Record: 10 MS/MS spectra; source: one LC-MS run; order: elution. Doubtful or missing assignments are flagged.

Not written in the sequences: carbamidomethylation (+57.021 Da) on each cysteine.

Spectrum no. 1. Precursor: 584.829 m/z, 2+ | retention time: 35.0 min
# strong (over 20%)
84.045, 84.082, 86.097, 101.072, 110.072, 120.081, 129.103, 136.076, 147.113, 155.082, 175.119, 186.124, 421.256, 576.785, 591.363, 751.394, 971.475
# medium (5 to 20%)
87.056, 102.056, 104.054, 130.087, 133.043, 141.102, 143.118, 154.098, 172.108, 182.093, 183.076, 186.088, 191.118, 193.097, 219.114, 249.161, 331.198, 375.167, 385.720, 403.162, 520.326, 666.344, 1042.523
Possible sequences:
1. IEGVHYVVPR	20%
2. TPRIQNSPQK	15%
3. anything else	65%
Measured neutral mass: 1167.643 Da
Fragment assignments for the leading candidate: y1 (175.119); y6^2 (385.720); Imm-E-H2O (84.045); Imm-L/I (86.097); Imm-E (102.056); Imm-H (110.072); Imm-Y (136.076)

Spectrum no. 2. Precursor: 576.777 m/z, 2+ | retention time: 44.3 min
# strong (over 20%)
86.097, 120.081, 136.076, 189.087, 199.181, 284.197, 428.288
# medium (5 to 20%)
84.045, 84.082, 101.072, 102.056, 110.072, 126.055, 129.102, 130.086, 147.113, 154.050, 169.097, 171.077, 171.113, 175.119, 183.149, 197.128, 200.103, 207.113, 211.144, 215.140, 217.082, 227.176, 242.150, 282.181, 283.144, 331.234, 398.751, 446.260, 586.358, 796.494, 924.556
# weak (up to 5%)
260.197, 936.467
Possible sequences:
1. SEDDFLN(+0.98)ALK	85%
2. anything else	15%
Measured neutral mass: 1151.539 Da
Fragment assignments: y1 (147.113); y2 (260.197); y3 (331.234); y4 (446.260); y8 (936.467); b2 (217.082); y1-H2O (129.102); y1-NH3 (130.086); a2 (189.087); Imm-E-H2O (84.045); Imm-K-NH3 (84.082); Imm-L/I (86.097); Imm-E (102.056); Imm-F (120.081)

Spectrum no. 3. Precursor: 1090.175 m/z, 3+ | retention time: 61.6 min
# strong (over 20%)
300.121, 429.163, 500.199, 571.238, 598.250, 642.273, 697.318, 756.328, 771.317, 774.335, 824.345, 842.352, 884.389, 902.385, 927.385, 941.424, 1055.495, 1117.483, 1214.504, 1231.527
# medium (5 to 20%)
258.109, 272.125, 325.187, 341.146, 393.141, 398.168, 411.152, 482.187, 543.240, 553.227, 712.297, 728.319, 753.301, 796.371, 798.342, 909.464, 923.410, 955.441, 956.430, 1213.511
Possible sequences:
1. EFEDGPVQSQNPNEGAEVVIPDSEAAAEAVPA at M+2	55%
2. anything else	45%
Measured neutral mass: 3267.503 Da (M+2 peak)
Fragment assignments: b7 (774.335); b8 (902.385); b10 (1117.483); b11 (1231.527); b7-H2O (756.328); b8-H2O (884.389); b11-H2O (1213.511); b11-NH3 (1214.504); internal EGA (258.109); internal EAA (272.125); internal PDS (300.121); internal PVQ (325.187); internal PNE (341.146); internal PNEG (398.168); internal PDSE (429.163); internal PDSEA (500.199); internal PDSEAA (571.238); internal PNEGAE (598.250)

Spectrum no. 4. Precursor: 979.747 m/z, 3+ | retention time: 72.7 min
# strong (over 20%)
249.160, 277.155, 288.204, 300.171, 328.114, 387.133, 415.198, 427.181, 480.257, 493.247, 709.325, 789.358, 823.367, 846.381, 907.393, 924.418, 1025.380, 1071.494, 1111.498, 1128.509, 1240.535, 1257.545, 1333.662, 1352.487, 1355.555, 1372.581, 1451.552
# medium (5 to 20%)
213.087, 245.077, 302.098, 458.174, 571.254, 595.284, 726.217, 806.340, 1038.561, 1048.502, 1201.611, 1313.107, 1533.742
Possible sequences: no reliable match
Measured neutral mass: 2936.219 Da

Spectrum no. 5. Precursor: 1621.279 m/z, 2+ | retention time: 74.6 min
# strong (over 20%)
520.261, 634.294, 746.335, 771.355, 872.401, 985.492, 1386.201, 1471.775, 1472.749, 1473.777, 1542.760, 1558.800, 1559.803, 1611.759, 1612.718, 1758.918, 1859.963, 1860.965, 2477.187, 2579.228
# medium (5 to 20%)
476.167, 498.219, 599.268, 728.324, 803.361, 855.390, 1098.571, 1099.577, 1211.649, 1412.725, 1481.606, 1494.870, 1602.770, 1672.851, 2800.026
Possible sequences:
1. EGEFSLTGSDDEITSISPYLIITHNCNVK at M+2	90%
Measured neutral mass: 3240.543 Da (M+2 peak)
Fragment assignments: y4 (520.261); y5 (634.294); y6 (771.355); y7 (872.401); y8 (985.492); y9 (1098.571); y10 (1211.649); y12 (1471.775); y13 (1558.800); y15 (1758.918); y16 (1859.963); b14 (1481.606); b7-H2O (746.335); b8-H2O (803.361); prec-NH3^2 (1611.759); y9 13C (1099.577); y13 13C (1559.803); y16 13C (1860.965)

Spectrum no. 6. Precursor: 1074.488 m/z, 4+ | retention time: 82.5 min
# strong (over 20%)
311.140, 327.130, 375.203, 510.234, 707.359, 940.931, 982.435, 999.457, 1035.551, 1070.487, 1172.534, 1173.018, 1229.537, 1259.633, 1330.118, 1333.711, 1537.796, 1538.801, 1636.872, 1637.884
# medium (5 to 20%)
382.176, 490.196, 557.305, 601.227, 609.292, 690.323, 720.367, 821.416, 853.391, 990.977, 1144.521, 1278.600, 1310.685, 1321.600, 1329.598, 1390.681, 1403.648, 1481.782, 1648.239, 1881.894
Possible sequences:
1. NIFFNAYEPDNYFSLNGFCVNNDFMSHTLTYSSHVK at M+2	65%
2. NIFFNAYEPDNYFSLN(+0.98)GFCVNNDFMSHTLTYSSHVK at M+1	15%
3. NIFFNAYEPDN(+0.98)YFSLNGFCVNNDFMSHTLTYSSHVK at M+1	5%
Measured neutral mass: 4293.923 Da (M+2 peak)
Fragment assignments for the leading candidate: y5 (557.305); y6 (720.367); y7 (821.416); y9 (1035.551); y11 (1259.633); y12 (1390.681); y16^2 (940.931); y18^2 (1070.487); y20^2 (1172.534); y21^2 (1229.537); y23^2 (1329.598); b3 (375.203); b6 (707.359); b8 (999.457); b6-NH3 (690.323); b7-NH3 (853.391); b8-NH3 (982.435); internal PDN (327.130); internal PDNY (490.196)

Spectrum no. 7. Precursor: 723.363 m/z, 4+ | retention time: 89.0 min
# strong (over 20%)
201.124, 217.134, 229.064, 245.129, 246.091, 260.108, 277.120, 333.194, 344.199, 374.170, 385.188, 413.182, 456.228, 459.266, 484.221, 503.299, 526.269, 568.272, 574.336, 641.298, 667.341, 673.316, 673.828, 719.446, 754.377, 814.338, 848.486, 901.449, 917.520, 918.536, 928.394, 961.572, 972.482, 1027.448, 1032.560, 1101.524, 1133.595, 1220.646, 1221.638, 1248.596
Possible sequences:
1. NMDPLNENVVGLMQNSTDPFVAGIWK at M+1	85%
2. anything else	15%
Measured neutral mass: 2889.423 Da (M+1 peak)
Fragment assignments: y2 (333.194); y4 (503.299); y5 (574.336); y8 (917.520); y8^2 (459.266); y9 (1032.560); y10 (1133.595); y11 (1220.646); b2 (246.091); b7 (814.338); b8 (928.394); b9 (1027.448); b2-NH3 (229.064); internal PFV (344.199); internal PLNEN (568.272); internal PLNENV (667.341)

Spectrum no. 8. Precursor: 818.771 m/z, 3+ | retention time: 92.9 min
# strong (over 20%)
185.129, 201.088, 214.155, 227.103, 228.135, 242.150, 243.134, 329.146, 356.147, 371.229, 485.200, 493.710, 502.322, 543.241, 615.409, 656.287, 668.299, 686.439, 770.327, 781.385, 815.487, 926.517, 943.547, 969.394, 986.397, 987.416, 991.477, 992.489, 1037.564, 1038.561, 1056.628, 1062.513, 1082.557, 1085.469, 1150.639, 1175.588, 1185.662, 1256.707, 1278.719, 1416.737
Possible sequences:
1. QIAVHPIFMIQIAGDLEDLAMK at M+1	85%
2. anything else	15%
Measured neutral mass: 2453.291 Da (M+1 peak)
Fragment assignments: y9 (991.477); y10 (1062.513); y11 (1175.588); y13 (1416.737); b2 (242.150); b9 (1037.564); b10 (1150.639); b11 (1278.719); b7-H2O^2 (371.229); a2 (214.155); y9 13C (992.489); b9 13C (1038.561)

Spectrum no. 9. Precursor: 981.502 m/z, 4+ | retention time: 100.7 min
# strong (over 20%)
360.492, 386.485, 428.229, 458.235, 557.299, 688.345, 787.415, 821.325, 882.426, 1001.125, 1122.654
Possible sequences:
1. WLQQTDPSQEMTFIQNANAGALAGVFTTIVMVPGER at M+2	50%
2. anything else	50%
Measured neutral mass: 3921.979 Da (M+2 peak)
Fragment assignments: y4 (458.235); y5 (557.299); y6 (688.345); y7 (787.415); b3 (428.229)

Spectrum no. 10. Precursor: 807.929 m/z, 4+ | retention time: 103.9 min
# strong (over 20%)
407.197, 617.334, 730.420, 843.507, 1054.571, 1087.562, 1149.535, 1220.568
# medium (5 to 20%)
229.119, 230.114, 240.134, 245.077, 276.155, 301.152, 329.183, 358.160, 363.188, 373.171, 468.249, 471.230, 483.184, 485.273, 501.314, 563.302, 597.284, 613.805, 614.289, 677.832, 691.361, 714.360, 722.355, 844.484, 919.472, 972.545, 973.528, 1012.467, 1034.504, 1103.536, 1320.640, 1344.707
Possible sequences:
1. TLGNVATGNDSLTQAVIDLGSLDEILPLMEK at M+1	90%
Measured neutral mass: 3227.687 Da (M+1 peak)
Fragment assignments: y2 (276.155); y3 (407.197); y5 (617.334); y6 (730.420); y7 (843.507); y8 (972.545); y9 (1087.562); y12 (1344.707); b5 (485.273); b5-NH3 (468.249); b11-H2O (1012.467); internal ID (229.119); internal TQ (230.114); internal DE (245.077); internal TQA (301.152); internal VATG (329.183); internal LDE (358.160); internal DLGS (373.171); internal PLME (471.230)

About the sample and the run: Proteolytic enzyme: trypsin. Acquired with HCD fragmentation.